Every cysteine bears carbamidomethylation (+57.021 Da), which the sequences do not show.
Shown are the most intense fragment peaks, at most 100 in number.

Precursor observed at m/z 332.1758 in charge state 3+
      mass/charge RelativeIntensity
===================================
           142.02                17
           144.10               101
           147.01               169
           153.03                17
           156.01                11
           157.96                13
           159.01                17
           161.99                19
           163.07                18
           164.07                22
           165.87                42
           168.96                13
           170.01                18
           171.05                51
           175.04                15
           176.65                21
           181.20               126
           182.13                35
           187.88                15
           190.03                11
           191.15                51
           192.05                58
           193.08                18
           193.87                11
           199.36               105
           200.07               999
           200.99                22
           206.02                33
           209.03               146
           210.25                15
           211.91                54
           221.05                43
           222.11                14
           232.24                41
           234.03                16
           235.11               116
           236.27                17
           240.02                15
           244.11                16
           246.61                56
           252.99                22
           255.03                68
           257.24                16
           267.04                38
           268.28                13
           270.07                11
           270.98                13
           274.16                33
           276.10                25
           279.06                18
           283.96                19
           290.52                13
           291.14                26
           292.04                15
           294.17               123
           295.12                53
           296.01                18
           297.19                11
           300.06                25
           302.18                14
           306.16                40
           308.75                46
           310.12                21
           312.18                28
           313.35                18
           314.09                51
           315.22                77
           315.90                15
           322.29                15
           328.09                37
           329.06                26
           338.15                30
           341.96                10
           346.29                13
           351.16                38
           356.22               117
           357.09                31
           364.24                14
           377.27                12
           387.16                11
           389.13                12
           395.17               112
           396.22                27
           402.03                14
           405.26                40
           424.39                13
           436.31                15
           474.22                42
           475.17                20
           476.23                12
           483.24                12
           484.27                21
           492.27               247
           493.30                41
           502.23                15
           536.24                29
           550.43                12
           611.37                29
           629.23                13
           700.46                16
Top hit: FFAHPTFK [near certain]
Molecular formula: C51H67N11O10; Precursor mass error: -1.7 ppm; Backbone bonds with an ion: 5 of 7; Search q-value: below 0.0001; Precursor neutral mass: 993.506 Da; Order not fixed by the main ion series: F1-A3
Annotated peaks: 147.01 -> y1+ | 246.61 -> y4++ | 276.10 -> y2-H2O+ | 294.17 -> y2+ | 315.22 -> y5++ | 338.15 -> a3+ | 395.17 -> y3+ | 396.22 -> y3+ M+1 | 492.27 -> y4+ | 493.30 -> y4+ M+1

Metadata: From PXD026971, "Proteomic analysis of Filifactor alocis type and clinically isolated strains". Origin (species): Filifactor alocis. Recorded for this sample: material: cells; medium: fastidious anaerobe agar; time: 3 days; extract: tryptic digest (PreOmics iST). Digestion was done with trypsin. The instrument was Orbitrap Fusion, and the fragmentation method was HCD. Fragments were measured at unit resolution, so match them within 0.5 m/z.